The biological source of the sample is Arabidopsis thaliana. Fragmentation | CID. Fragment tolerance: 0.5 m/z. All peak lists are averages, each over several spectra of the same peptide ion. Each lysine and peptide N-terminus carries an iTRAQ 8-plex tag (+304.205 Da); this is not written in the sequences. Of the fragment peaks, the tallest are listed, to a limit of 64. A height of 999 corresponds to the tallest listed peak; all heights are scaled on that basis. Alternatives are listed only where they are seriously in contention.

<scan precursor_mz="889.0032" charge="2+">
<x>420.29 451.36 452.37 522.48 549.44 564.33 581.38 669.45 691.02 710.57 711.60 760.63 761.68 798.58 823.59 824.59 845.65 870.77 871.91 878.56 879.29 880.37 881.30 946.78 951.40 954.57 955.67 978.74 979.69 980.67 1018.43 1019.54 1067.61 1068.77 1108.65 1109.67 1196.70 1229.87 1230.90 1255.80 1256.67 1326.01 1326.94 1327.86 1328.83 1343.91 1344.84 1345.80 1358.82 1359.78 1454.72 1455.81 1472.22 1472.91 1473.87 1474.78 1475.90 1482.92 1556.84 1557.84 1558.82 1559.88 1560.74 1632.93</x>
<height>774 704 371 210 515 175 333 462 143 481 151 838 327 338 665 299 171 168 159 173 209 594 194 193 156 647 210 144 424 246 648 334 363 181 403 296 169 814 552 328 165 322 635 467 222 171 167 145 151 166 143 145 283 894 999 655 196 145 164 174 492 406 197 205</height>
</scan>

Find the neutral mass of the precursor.
Take the m/z, subtract 1.00728, multiply what remains by 2, and you get 1775.992 Da.

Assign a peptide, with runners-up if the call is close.
FEELGVEFAK
Conf.: confident, 99%

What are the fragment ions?
  451.36 y1
  823.59 b4
  954.57 y6
  1326.94 b9
  880.37 p-H2O++
  710.57 b3
  1327.86 b9 M+1
  669.45 y3
  979.69 b6
  1108.65 b7
  1067.61 y7
  798.58 y4
  581.38 b2
  1255.80 b8
  1326.01 y9
  824.59 b4 M+1
  1109.67 b7 M+1
  980.67 b6 M+1
  522.48 y2
  955.67 y6 M+1
  1068.77 y7 M+1
  1196.70 y8
  1256.67 b8 M+1
  711.60 b3 M+1